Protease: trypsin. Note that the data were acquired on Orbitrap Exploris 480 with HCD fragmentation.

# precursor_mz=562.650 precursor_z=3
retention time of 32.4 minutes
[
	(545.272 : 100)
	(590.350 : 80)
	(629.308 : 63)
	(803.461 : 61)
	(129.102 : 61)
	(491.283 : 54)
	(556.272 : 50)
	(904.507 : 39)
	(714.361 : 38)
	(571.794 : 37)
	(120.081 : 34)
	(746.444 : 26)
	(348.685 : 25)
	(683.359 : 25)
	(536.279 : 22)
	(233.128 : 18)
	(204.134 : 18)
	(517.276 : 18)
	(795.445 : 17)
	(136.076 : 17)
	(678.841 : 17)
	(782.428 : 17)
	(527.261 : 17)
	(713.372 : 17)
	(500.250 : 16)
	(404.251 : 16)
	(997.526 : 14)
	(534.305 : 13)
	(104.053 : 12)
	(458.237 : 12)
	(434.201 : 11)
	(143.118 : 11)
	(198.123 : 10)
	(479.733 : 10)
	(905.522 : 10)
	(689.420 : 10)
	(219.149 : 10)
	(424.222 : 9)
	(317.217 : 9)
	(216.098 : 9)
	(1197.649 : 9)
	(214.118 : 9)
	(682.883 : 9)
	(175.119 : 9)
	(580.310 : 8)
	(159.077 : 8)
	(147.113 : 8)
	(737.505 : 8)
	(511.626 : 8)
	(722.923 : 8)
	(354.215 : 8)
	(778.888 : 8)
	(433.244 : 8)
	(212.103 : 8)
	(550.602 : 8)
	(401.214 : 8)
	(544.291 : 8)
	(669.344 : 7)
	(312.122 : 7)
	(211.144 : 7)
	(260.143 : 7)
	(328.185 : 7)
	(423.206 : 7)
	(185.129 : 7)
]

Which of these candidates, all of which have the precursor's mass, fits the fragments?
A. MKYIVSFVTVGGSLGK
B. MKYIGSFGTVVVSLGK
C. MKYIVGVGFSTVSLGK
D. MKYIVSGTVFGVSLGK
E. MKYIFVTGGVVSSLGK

E, that is, MKYIFVTGGVVSSLGK.

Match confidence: 0.99
Peak labels: immonium M (104.053), immonium F (120.081), y1-H2O (129.102), immonium Y (136.076), y1 (147.113), y2 (204.134), int. GGV (214.118), int. TGG (216.098), b2 (260.143), y3 (317.217), y4 (404.251), b3 (423.206), int. YIF (424.222), y5 (491.283), y6 (590.350), b5 (683.359), y7 (689.420), y8 (746.444), b6 (782.428), y9 (803.461), y10 (904.507), b9 (997.526)